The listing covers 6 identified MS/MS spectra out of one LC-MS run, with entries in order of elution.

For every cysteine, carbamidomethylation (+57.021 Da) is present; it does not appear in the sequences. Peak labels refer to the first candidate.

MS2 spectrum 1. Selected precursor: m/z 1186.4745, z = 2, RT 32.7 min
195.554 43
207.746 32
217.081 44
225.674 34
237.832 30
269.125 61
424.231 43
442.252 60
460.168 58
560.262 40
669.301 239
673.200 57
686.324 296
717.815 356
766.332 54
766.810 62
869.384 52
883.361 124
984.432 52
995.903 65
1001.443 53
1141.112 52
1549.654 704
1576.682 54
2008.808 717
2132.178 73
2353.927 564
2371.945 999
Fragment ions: 2371.945: precursor, 2008.808: b(18), 1549.654: b(13), 717.815: b(12)++, 686.324: b(5), 669.301: b(5)-NH3, 883.361: b(15)++, 995.903: b(18)-H2O++, 766.810: b(13)-NH3++, 269.125: b(2)-NH3, 442.252: b(3), 766.332: b(13)-H2O++, 1001.443: b(8)-NH3, 217.081: internal-SE
Interpretation: ERREDFANETADDSEAGDSEE
Confidence in the match: strong
Runners-up: none found
Elemental formula: C92H138N28O46 | Explained intensity: 76% | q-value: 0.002 | Order not fixed by the main ion series: E1-R3, E4-D5, F6-D12, S14-E15, A16-D18, S19-E21

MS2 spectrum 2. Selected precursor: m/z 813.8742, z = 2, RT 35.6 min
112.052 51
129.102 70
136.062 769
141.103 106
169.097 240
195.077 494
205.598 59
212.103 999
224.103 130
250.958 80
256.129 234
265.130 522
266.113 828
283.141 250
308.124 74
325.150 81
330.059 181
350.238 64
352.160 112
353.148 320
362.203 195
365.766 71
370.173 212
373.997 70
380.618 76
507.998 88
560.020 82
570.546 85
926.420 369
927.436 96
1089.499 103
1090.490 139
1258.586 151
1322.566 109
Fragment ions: 212.103: b(2), 266.113: b(3)-NH3, 265.130: b(3)-H2O, 195.077: b(2)-NH3, 926.420: y(9), 353.148: b(4)-NH3, 283.141: b(3), 169.097: internal-PA, 256.129: internal-PAS, 370.173: b(4), 362.203: y(4), 352.160: b(4)-H2O, 141.103: internal-PA-CO, 129.102: y(1)-H2O
Interpretation: NPASPAYGQYTDASGK
Confidence in the match: strong
Runners-up: none found
Elemental formula: C70H103N19O26 | Explained intensity: 66% | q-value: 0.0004 | Order not fixed by the main ion series: N1-P2, P5-Y7, G8-D12, A13-K16

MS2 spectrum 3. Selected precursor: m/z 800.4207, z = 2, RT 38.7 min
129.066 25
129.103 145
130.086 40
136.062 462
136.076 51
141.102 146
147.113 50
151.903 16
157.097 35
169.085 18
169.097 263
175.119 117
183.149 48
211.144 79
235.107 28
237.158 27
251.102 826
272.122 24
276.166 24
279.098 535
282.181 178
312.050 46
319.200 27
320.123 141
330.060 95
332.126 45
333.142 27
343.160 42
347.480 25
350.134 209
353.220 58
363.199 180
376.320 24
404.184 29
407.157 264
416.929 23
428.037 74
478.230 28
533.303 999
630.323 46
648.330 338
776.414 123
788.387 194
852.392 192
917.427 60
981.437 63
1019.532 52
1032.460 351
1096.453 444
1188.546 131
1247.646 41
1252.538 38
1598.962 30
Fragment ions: 169.097: b(2), 282.181: b(3), 141.102: a(2), 129.103: y(1)-H2O, 776.414: y(7), 353.220: b(4), 1019.532: y(10), 147.113: y(1), 1247.646: y(12), 130.086: y(1)-NH3, 319.200: y(3)
Interpretation: APLANNGSVLEQSTAK
Confidence in the match: strong
Runners-up: none found
Elemental formula: C67H114N20O25 | Explained intensity: 15% | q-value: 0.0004 | Order not fixed by the main ion series: A1-P2, G7-V9, L10-S13, T14-A15

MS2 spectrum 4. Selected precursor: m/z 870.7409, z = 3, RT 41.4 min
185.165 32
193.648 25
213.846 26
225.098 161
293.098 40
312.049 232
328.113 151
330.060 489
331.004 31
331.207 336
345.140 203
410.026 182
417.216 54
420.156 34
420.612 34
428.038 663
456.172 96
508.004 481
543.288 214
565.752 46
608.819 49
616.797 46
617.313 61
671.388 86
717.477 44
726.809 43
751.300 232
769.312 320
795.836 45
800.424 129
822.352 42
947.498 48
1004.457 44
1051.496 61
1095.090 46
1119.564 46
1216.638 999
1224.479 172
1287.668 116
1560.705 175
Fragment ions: 1216.638: y(11), 331.207: y(3), 769.312: b(8), 751.300: b(8)-H2O, 543.288: y(5), 1224.479: b(12), 225.098: b(2), 328.113: internal-PDD, 800.424: y(7), 1287.668: y(12), 456.172: internal-PDDQ, 671.388: y(6), 417.216: internal-PTAF, 608.819: y(11)++, 947.498: y(8), 1119.564: y(10)
Interpretation: HSSSPDGTPDDQVAPTAFEKPDVGR
Confidence in the match: strong
Runners-up: none found
Elemental formula: C110H168N32O42 | Explained intensity: 51% | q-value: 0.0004 | Order not fixed by the main ion series: H1-S2, S3-T8, P9-Q12, T16-A17, P21-D22, V23-R25

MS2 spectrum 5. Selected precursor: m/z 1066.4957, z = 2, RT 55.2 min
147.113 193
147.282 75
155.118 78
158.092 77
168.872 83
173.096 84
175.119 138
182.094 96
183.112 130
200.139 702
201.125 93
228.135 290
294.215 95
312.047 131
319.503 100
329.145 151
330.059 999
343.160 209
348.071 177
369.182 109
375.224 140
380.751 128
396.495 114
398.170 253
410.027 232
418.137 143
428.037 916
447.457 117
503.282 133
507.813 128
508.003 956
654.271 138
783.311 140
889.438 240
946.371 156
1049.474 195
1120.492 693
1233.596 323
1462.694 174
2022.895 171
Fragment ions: 200.139: a(2), 1120.492: y(10), 1233.596: y(11), 228.135: b(2), 889.438: y(8), 343.160: b(3), 1049.474: y(9), 147.113: y(1), 329.145: internal-AEQ, 783.311: b(8)-NH3, 375.224: y(3), 654.271: b(7)-NH3, 503.282: y(4)
Interpretation: NLDDGGVEVLACGEAEQVEK
Confidence in the match: strong
Runners-up: none found
Elemental formula: C87H142N24O36S | Explained intensity: 37% | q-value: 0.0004 | Order not fixed by the main ion series: N1-L2, D4-V9, G13-E16, V18-E19

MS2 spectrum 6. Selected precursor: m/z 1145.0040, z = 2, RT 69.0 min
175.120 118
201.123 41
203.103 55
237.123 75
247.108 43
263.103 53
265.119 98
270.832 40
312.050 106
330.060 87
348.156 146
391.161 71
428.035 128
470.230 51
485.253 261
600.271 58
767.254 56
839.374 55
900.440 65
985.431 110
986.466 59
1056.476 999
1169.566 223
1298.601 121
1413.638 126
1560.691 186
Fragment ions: 1056.476: y(8), 485.253: y(3), 1169.566: y(9), 1560.691: y(12), 348.156: b(3)-H2O, 1413.638: y(11), 1298.601: y(10), 175.120: y(1), 985.431: y(7), 265.119: internal-TY, 237.123: internal-TY-CO, 391.161: internal-QDF, 600.271: y(4), 203.103: b(2), 839.374: y(6)-NH3, 263.103: internal-FD, 247.108: internal-TY-H2O
Interpretation: TTYTFDFDEIAEQQDFYR
Confidence in the match: very strong
Runners-up: none found
Elemental formula: C104H141N23O36 | Explained intensity: 82% | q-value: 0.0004 | Order not fixed by the main ion series: Y3-D6, E12-Q14, F16-Y17

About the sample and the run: Phosphopeptide enrichment by HAMMOC; proteomics LC-MS/MS processed with MaxQuant. Proteolysis was carried out with trypsin.